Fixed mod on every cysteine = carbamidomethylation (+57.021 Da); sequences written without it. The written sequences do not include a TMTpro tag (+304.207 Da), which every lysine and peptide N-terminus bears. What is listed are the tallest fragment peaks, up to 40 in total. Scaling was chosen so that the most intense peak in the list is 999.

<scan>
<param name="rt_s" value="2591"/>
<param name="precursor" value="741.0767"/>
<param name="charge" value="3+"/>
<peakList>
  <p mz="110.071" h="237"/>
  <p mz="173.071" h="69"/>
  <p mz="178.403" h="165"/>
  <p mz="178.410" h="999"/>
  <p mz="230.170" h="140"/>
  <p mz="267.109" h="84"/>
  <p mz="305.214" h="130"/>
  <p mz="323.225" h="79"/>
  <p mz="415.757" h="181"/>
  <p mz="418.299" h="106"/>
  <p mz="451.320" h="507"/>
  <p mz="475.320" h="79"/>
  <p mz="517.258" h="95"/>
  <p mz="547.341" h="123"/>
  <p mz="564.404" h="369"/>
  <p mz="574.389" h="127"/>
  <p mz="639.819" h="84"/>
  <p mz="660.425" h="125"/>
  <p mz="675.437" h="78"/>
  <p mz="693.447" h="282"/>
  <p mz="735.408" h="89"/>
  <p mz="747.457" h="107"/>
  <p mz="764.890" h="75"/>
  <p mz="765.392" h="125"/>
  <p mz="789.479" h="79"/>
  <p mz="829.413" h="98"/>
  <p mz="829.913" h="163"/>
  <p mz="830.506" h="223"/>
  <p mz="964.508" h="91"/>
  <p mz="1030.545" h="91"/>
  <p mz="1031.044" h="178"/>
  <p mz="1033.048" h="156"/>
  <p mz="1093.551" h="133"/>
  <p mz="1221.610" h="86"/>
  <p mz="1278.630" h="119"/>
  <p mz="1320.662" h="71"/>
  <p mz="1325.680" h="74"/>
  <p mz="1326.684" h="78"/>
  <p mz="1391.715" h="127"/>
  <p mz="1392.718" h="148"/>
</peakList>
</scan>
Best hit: LELSGCEQGLHEIK (confidence 99%)
Intensity explained: 60% | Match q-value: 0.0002 | Species: Homo sapiens
Peak labels: 110.071 [immonium H], 267.109 [int HE], 305.214 [whole tag], 415.757 [y4++], 418.299 [b1], 451.320 [y1], 547.341 [b2], 564.404 [y2], 660.425 [b3], 675.437 [y3-H2O], 693.447 [y3], 735.408 [parent-NH3+++], 747.457 [b4], 764.890 [b11++], 765.392 [b11++ M+1], 829.413 [b12++], 829.913 [b12++ M+1], 830.506 [y4], 964.508 [b6], 1093.551 [b7], 1221.610 [b8], 1278.630 [b9], 1391.715 [b10], 1392.718 [b10 M+1]

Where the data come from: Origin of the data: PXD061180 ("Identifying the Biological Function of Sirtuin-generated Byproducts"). Sample source (organism): Homo sapiens. Experimental condition: strain: HCT116; material: cell lysate; extract: soluble fraction after 48-58 °C heat gradient; multiplexed treatments: water control, O-acetyl-ADP-ribose, ADP-ribose, nicotinamide, NAD, AMP (1 mM each). The protease used was trypsin. The instrument in this experiment was Orbitrap Fusion Lumos; ions were fragmented by HCD.